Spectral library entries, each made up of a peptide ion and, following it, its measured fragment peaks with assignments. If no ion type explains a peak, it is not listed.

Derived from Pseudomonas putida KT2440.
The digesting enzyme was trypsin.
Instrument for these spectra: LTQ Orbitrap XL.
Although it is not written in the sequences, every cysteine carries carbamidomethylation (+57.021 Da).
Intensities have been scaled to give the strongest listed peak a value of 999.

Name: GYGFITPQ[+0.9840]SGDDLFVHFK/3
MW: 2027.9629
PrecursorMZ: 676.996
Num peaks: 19
177.102 80 internal-GF-CO
193.097 999 a2+
199.108 168 internal-TP
205.096 27 internal-GF
215.139 105 internal-IT
221.092 311 b2+
227.102 161 internal-PQ[+0.9840]
278.113 321 b3+
294.181 79 y2+
318.182 61 internal-GFI
419.228 56 internal-GFIT
431.241 245 y3+
530.309 32 y4+
695.836 684 y12++
746.359 202 y13++
1077.539 30 y9+
1164.569 231 y10+
1293.613 27 y11+
1390.655 338 y12+
How sure: 0.99